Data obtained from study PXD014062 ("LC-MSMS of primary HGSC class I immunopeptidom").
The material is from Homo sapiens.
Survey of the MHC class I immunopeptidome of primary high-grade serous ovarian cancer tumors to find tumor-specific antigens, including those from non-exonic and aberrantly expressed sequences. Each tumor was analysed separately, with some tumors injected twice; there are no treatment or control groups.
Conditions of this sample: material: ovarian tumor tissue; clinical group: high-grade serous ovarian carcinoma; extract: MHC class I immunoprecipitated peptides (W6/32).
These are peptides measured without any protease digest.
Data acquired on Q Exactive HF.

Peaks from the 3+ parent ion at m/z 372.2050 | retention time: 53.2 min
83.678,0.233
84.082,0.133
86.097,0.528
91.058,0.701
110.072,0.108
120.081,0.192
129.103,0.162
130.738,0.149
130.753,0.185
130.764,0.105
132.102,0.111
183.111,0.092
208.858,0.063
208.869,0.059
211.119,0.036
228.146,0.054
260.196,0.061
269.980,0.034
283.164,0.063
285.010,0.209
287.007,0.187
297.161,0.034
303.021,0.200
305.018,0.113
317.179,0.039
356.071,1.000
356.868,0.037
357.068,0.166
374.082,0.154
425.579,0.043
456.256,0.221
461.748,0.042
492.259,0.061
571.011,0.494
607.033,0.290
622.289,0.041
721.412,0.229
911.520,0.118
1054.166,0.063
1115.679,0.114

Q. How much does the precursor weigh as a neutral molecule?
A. 1113.593 Da, which is the difference m/z − 1.00728 multiplied by 3.

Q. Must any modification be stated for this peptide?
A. Negative.

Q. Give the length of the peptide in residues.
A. Its length is 9 residues.

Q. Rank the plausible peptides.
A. ARLDHKFDL
ID confidence: confident

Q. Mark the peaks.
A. imm(K-NH3) at 84.082, imm(L/I) at 86.097, imm(H) at 110.072, imm(F) at 120.081, y1 at 132.102, b2-NH3 at 211.119, b2 at 228.146, b5++ at 297.161, b4 at 456.256, b8++ at 492.259, b6 at 721.412

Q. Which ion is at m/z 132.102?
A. Ion y1 is the peak at m/z 132.102: the last residue (L), charge 1+.